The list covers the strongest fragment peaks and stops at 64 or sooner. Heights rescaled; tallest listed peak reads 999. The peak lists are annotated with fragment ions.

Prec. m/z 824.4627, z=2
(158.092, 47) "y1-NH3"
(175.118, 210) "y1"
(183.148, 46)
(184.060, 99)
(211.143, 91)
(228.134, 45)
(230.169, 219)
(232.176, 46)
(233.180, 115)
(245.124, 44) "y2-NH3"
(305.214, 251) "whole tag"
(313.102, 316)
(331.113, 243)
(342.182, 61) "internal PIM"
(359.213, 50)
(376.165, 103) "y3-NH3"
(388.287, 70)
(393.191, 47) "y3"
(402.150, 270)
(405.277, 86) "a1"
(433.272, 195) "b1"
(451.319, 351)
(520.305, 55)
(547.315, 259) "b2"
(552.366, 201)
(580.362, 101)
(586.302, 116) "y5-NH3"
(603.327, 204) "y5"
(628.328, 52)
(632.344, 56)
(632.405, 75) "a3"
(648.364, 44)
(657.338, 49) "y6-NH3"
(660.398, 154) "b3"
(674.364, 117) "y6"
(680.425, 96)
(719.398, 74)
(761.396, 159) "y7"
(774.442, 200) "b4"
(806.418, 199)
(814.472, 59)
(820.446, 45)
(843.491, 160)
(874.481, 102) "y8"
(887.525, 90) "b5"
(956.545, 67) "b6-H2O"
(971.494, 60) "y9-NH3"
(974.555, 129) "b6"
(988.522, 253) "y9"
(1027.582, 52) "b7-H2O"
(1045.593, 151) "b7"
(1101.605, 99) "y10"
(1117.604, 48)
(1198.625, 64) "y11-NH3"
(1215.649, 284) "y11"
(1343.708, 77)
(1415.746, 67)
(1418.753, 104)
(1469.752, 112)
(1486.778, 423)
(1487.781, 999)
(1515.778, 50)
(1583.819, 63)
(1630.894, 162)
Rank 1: (tmtpro)-QNINLSAPIMSR 99%
Calculated monoisotopic mass: 1646.9099 Da | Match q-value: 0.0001 | Protein match: DNA replication licensing factor MCM6 (Mcm6, P97311) | Protein positions: 518-529 | Neutral mass: 1646.911 Da

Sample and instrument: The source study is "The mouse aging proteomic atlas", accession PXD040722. The biological source of the sample is Mus musculus. The sample: strain: C57BL/6J; genotype: wild type; mixed in run: ages 6, 15, 24 and 30 months. The digest was prepared with trypsin. Run on Orbitrap Fusion Lumos.